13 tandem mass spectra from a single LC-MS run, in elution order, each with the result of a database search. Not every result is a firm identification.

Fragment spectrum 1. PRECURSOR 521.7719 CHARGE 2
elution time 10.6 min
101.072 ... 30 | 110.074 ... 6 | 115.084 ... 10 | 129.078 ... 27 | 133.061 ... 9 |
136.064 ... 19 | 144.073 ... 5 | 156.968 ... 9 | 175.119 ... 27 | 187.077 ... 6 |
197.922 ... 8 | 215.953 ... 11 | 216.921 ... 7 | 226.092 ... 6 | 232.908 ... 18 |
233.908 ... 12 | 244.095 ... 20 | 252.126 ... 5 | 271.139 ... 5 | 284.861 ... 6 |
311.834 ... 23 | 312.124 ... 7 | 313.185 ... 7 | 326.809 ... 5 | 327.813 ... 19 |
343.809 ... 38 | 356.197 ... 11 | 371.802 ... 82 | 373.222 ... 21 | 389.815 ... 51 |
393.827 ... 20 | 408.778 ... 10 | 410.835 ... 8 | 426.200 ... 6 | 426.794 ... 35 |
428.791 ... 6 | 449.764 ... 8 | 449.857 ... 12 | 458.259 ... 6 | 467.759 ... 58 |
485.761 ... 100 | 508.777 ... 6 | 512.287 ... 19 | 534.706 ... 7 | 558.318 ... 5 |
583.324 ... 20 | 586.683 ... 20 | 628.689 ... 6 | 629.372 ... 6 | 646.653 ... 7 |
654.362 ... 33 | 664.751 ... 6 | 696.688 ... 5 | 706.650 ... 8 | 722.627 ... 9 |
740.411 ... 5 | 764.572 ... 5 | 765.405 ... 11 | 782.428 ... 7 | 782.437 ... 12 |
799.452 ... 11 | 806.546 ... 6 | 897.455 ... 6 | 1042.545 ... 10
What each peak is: y1 at 175.119; y3 at 373.222; y7 at 799.452; b3 at 244.095; y3-NH3 at 356.197; y4-NH3 at 512.287; y5-NH3 at 583.324; y6-NH3 at 654.362; y7-NH3 at 782.428; y8-NH3 at 897.455; b9-NH3++ at 426.200; a2 at 101.072; precursor at 1042.545; int. QAA at 271.139
Top hit: GADQAARPTR, probability 90%
Modifications: none | Taxon: Corynebacterium glutamicum | Order taken from the database: G1-D3, Q4-R7, P8-T9

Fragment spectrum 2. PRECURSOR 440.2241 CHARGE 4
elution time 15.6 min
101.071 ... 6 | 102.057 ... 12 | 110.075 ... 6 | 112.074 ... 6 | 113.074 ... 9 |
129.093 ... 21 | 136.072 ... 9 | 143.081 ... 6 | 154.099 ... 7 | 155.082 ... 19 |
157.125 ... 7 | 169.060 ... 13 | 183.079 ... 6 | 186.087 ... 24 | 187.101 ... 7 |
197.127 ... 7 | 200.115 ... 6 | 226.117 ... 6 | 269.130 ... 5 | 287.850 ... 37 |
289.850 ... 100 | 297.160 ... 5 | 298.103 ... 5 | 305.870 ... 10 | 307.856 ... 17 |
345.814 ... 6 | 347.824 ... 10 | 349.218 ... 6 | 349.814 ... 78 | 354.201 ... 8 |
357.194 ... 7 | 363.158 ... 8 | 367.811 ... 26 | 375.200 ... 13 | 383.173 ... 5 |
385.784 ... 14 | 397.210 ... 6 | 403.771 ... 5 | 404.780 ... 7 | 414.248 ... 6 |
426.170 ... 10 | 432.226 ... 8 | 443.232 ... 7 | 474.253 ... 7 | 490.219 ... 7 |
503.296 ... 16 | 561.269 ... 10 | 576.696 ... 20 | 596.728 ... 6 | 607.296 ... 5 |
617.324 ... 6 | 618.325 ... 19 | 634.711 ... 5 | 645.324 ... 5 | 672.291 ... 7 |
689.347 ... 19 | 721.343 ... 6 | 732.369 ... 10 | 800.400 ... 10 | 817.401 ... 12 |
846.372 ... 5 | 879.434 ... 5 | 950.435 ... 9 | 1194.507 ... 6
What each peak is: y4 at 503.296; y5 at 618.325; y6 at 689.347; y7 at 817.401; y3-H2O at 414.248; y7-NH3 at 800.400; b2-NH3 at 183.079; b4-H2O at 426.170; a1 at 101.071
Top hit: QAEDKANALQADAERK, probability 90%
Modifications: none | Taxon: Corynebacterium glutamicum | Order taken from the database: Q1-L9, A13-K16

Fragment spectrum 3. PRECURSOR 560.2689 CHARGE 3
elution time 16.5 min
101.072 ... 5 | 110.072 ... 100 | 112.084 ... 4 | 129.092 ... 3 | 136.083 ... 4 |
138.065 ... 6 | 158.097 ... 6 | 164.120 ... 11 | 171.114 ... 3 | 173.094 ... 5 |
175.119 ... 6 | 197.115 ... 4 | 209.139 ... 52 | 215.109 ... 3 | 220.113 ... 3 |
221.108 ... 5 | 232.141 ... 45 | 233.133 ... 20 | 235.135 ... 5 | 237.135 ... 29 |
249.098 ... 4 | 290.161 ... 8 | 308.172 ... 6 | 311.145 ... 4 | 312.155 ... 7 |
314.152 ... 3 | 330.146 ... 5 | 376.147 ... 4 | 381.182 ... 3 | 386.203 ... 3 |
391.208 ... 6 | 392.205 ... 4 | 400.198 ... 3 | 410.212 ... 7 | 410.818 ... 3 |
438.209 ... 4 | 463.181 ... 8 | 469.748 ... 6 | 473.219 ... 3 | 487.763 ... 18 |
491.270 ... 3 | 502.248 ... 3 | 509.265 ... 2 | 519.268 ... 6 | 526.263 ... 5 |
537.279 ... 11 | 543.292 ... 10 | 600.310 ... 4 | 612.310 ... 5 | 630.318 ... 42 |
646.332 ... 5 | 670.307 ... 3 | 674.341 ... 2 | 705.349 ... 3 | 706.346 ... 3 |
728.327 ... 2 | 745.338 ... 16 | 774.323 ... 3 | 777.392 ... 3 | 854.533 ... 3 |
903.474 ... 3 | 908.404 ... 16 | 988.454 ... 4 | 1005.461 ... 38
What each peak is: y1 at 175.119; y2 at 232.141; y5 at 543.292; y6 at 630.318; y7 at 745.338; y8 at 908.404; y9 at 1005.461; b2 at 237.135; b3 at 308.172; b5 at 537.279; b6 at 674.341; b7++ at 386.203; y3-NH3 at 330.146; y4-NH3++ at 215.109; y5-NH3 at 526.263; y6-H2O at 612.310; y7-NH3 at 728.327; y9-NH3 at 988.454; b3-H2O at 290.161; b4-H2O at 391.208; b5-H2O at 519.268; a2 at 209.139; int. VA at 171.114; int. AT at 173.094; int. PVD at 312.155; int. ATQH at 438.209; int. PYDS at 463.181; Imm-Q at 101.072; Imm-H at 110.072
Top hit: HVATQHPYDSPVDGR, probability 99%
Modifications: none | Taxon: Corynebacterium glutamicum | Order taken from the database: H1-V2, T4-Q5, P11-D13

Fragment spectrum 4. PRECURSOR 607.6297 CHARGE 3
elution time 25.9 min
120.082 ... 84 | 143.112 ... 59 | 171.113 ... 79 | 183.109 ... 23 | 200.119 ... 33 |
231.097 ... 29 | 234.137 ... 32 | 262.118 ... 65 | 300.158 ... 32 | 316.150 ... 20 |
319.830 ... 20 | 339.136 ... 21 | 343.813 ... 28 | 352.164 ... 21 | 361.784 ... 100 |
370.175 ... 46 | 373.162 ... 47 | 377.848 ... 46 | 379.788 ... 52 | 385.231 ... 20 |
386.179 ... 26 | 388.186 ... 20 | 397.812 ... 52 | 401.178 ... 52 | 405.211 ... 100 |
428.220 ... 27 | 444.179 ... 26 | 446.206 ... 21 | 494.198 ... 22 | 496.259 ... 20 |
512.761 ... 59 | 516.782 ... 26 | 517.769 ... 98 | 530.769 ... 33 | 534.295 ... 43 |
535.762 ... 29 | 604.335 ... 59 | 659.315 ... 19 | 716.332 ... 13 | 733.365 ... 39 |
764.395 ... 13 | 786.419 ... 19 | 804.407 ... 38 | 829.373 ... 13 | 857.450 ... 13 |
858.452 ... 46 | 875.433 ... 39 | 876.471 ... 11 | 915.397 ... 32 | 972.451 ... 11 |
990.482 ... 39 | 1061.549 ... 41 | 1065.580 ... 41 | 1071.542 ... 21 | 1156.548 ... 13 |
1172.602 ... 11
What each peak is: y4 at 405.211; y6 at 604.335; y8 at 804.407; y10 at 990.482; b2 at 171.113; b3 at 300.158; y4-NH3 at 388.186; y8-H2O at 786.419; y9-H2O at 857.450; b17-NH3++ at 829.373; Imm-F at 120.082
Top hit: VAEFNAQADAAEAKGNSK, probability 90%
Modifications: none | Taxon: Corynebacterium glutamicum | Order taken from the database: V1-A2, F4-A8, D9-A10, A11-E12, A13-K14, G15-K18

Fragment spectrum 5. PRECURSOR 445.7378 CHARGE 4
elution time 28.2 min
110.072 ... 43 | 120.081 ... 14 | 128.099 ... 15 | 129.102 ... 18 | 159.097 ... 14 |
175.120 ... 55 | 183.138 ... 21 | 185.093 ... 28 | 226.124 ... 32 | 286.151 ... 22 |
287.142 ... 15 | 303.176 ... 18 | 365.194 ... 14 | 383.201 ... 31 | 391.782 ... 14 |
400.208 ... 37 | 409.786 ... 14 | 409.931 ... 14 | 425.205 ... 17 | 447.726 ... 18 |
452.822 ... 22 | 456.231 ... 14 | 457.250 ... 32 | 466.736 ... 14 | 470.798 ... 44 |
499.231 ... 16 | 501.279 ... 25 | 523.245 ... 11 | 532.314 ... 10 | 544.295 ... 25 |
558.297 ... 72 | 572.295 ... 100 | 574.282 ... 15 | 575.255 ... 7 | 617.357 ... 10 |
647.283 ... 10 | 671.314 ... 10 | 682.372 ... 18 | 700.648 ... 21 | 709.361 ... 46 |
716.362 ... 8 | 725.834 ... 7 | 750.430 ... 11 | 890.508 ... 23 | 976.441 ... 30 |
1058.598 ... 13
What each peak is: y1 at 175.120; y2 at 303.176; y4 at 457.250; y5 at 558.297; b5 at 572.295; b6 at 709.361; b8++ at 456.231; y2-NH3 at 286.151; y3-NH3 at 383.201; y7-H2O at 750.430; Imm-H at 110.072
Top hit: RTGWAHTTTPLTGPQR, probability 90%
Modifications: none | Taxon: Corynebacterium glutamicum | Order taken from the database: R1-A5, T9-L11, G13-P14

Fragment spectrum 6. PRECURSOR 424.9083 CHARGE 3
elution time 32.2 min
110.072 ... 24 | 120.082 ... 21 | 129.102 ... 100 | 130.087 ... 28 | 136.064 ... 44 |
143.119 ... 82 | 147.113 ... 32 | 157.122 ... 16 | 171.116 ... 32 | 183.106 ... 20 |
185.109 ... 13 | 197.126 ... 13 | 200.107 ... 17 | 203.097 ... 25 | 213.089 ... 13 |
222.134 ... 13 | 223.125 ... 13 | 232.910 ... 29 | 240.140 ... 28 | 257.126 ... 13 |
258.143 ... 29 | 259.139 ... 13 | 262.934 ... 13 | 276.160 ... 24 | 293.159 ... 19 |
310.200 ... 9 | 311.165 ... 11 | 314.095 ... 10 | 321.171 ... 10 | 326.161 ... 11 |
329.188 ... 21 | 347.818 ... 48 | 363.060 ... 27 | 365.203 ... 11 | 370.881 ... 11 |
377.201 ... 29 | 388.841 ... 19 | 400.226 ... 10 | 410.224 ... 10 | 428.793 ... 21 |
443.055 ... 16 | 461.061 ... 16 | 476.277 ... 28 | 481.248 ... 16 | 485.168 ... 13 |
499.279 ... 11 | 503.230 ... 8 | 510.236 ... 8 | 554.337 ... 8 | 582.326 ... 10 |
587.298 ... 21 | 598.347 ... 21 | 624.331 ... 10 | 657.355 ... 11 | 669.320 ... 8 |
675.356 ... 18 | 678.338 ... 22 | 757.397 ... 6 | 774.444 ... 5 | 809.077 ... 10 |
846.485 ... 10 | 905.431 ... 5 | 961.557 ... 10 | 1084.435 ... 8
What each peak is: y1 at 147.113; y2 at 276.160; y3 at 377.201; y4 at 476.277; y6 at 675.356; y7 at 774.444; b5 at 499.279; b6 at 598.347; y1-H2O at 129.102; y1-NH3 at 130.087; y2-H2O at 258.143; y5-NH3 at 587.298; y6-H2O at 657.355; y6-H2O++ at 329.188; y7-NH3 at 757.397; a2 at 143.119
Top hit: GIEKAVAQVTEK, probability 99%
Modifications: none | Taxon: Corynebacterium glutamicum | Order taken from the database: G1-A5, A7-Q8

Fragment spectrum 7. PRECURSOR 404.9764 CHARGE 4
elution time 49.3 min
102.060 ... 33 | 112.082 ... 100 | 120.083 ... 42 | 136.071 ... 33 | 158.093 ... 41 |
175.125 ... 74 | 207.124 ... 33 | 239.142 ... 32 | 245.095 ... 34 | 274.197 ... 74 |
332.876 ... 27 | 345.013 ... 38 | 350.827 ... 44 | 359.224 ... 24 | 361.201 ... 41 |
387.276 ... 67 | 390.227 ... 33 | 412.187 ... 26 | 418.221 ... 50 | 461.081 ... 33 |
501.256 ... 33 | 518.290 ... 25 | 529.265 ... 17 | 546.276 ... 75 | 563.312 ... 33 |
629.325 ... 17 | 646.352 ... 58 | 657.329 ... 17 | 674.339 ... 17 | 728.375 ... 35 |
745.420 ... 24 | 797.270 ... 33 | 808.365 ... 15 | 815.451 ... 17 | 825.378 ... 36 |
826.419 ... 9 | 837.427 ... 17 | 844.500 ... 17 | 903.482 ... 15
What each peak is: y3 at 387.276; y8 at 844.500; b3 at 361.201; b4 at 418.221; b5 at 546.276; b6 at 674.339; y1-NH3 at 158.093; b5-NH3 at 529.265; a4 at 390.227; a5 at 518.290; Imm-F at 120.083
Top hit: RFGGQQVSAGEILVR, probability 90%
Modifications: none | Taxon: Corynebacterium glutamicum | Order taken from the database: R1-G3, S8-I12, L13-R15

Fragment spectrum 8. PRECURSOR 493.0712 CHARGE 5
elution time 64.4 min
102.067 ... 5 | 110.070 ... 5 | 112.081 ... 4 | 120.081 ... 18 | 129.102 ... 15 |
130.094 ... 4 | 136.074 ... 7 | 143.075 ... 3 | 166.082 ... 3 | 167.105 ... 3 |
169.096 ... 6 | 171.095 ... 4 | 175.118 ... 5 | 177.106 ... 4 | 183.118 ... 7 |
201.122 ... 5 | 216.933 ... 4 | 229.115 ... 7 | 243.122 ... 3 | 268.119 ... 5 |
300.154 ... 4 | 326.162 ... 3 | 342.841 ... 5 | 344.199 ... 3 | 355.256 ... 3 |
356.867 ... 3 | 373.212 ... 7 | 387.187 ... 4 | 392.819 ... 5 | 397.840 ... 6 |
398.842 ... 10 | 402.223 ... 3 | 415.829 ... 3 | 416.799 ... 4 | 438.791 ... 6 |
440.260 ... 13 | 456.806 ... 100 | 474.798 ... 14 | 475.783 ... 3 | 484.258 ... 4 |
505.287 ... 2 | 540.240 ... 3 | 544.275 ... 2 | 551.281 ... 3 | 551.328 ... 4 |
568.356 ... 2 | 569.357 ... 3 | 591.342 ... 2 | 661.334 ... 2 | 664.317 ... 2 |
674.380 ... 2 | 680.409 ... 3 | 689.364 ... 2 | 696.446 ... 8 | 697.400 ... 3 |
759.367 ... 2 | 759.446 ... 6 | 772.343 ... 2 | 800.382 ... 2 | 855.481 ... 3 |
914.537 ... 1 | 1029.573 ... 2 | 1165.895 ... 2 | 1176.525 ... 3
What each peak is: y1 at 175.118; y4 at 440.260; y5 at 568.356; y6 at 696.446; y8 at 914.537; y9 at 1029.573; b2 at 229.115; y5-NH3 at 551.328; a2 at 201.122; Imm-F at 120.081
Top hit: VEGFVEKQSFPALDAFKKPPAR, probability 90%
Modifications: none | Taxon: Corynebacterium glutamicum | Order taken from the database: V1-E2, G3-L13, A15-F16, P19-A21

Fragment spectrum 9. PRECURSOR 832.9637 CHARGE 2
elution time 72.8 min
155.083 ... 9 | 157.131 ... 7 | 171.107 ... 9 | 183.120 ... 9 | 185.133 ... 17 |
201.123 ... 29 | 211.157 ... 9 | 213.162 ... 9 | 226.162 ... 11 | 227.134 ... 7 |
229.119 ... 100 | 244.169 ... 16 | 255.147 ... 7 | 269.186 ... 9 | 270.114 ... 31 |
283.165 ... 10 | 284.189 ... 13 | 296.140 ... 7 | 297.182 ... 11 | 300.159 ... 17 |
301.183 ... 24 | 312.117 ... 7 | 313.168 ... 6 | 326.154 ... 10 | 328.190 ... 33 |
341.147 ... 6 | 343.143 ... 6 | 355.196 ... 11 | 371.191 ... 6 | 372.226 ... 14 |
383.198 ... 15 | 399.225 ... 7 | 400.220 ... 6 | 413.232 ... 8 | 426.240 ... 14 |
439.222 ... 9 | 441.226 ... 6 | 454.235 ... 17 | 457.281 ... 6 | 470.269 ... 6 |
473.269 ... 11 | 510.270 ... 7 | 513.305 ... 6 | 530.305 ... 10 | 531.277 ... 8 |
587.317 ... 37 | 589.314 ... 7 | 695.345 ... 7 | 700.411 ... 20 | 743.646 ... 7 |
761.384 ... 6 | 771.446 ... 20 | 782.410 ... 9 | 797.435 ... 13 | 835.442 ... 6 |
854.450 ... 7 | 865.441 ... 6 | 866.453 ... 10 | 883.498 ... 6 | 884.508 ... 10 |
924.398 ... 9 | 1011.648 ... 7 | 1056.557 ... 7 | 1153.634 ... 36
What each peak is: y2 at 244.169; y3 at 301.183; y4 at 372.226; y5 at 473.269; y7 at 587.317; y8 at 700.411; y9 at 771.446; y10 at 884.508; y12 at 1056.557; y13 at 1153.634; b2 at 229.119; b3 at 328.190; b4 at 399.225; y4-NH3 at 355.196; a2 at 201.123; int. PG at 155.083; int. EVA at 300.159
Top hit: VEVALPGDLALGGTAGPK, probability 99%
Modifications: none | Taxon: Corynebacterium glutamicum | Order taken from the database: V1-E2, G7-D8, P17-K18

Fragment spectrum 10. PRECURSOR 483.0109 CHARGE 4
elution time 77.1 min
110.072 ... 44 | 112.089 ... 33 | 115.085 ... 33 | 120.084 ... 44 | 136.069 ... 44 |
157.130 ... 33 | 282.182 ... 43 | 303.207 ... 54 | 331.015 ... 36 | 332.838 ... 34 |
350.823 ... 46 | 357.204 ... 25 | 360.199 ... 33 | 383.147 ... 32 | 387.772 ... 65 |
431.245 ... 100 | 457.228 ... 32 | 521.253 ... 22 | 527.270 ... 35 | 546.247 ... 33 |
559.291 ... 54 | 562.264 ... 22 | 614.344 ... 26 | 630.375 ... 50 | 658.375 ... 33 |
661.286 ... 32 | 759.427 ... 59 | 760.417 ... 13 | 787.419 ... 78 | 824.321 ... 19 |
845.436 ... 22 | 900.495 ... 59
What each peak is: y3 at 360.199; y6 at 661.286; b5 at 559.291; b6 at 658.375; b7 at 787.419; b8 at 900.495; a6 at 630.375
Top hit: RFTPGVEIIAAIDDAGQR, probability 90%
Modifications: none | Taxon: Corynebacterium glutamicum | Order taken from the database: R1-G5, I9-I12, D13-A15, G16-R18

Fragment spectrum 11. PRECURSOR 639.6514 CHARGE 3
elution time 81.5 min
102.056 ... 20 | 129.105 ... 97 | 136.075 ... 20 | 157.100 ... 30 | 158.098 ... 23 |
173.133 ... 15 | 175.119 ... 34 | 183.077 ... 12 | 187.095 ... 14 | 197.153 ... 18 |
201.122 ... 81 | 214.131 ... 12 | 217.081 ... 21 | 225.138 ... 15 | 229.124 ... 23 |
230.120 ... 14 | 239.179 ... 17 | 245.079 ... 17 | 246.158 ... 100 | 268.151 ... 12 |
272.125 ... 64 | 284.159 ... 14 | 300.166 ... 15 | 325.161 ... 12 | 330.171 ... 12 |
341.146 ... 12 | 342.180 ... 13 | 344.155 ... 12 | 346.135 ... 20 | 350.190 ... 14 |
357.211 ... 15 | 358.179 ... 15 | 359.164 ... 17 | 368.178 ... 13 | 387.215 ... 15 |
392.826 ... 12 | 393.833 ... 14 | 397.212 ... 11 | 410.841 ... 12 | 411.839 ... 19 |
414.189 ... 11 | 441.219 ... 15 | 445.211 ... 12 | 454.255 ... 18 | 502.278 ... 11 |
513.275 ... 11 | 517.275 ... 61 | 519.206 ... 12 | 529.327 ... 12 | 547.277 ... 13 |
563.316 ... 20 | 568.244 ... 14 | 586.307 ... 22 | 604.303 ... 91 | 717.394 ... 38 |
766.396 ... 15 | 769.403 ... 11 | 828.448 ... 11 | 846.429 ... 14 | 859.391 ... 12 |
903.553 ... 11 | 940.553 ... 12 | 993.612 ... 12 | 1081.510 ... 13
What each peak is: y1 at 175.119; y2 at 246.158; y5 at 517.275; y6 at 604.303; y7 at 717.394; y8 at 846.429; b2 at 157.100; b3 at 272.125; y3-NH3 at 344.155; y7-H2O++ at 350.190; a2 at 129.105; Imm-E at 102.056
Top hit: GVDLIDLTDEELSGVDAR, probability 90%
Modifications: none | Taxon: Corynebacterium glutamicum | Order taken from the database: G1-V2, L4-E10, G14-D16

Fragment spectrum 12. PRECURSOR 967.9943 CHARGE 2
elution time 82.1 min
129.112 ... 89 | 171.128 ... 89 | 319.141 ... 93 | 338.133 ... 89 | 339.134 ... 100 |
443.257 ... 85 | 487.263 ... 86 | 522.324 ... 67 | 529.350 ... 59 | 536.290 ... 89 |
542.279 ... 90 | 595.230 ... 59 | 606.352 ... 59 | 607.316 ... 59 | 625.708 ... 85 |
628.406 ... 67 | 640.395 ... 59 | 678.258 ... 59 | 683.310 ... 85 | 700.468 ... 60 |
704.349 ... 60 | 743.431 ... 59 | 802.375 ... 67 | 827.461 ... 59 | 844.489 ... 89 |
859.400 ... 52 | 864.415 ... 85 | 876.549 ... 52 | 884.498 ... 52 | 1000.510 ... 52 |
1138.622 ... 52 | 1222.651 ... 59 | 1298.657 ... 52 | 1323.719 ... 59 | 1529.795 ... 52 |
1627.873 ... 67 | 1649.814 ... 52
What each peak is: y5 at 529.350; y6 at 628.406; y7 at 743.431; y8 at 844.489; y8-NH3 at 827.461; Imm-R at 129.112
Top hit: SDNAQGELYLTDVLGIAR, probability 60%

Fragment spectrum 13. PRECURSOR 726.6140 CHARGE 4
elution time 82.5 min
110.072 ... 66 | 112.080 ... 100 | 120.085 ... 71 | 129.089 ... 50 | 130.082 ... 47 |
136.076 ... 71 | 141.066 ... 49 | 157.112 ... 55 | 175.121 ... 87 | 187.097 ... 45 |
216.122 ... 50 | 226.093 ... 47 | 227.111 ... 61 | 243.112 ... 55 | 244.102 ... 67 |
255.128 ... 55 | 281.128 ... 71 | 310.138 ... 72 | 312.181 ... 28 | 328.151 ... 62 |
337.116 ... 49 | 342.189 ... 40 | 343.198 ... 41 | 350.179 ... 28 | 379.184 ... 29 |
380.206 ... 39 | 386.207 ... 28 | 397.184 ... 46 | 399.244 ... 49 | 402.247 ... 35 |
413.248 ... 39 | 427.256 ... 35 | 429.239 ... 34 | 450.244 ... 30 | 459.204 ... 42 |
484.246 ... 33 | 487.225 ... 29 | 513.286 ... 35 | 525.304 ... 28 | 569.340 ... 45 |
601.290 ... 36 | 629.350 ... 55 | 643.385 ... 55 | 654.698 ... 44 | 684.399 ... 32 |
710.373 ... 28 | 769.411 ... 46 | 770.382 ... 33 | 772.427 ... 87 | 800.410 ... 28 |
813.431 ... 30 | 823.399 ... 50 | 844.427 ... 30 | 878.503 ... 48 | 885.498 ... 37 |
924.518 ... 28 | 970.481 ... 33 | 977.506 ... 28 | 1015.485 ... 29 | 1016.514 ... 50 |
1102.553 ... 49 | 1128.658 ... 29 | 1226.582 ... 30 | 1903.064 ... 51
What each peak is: y1 at 175.121; y4 at 402.247; y7 at 643.385; y8 at 772.427; y9 at 885.498; y11 at 1128.658; y12++ at 629.350; b3 at 243.112; y6-NH3 at 569.340
Top hit: ANGMEESMIDRLALDESRIEGIAGGLR, probability 90%
Modifications: none | Taxon: Corynebacterium glutamicum | Order taken from the database: A1-G3, M4-D15, S17-R18, G21-A23, G24-L26

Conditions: The material is from Corynebacterium glutamicum ATCC 13032. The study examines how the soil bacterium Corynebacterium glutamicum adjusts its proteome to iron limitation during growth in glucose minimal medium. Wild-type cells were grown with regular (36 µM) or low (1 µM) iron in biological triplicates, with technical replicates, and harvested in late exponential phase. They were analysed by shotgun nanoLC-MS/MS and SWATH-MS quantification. Recorded for this sample: strain: ATCC 13032; genotype: wild type; material: cells; medium: glucose minimal medium; time: late exponential phase; treatment: regular iron; dose: 36 µM iron. For digestion, trypsin was used. MS/MS acquired on TripleTOF 6600.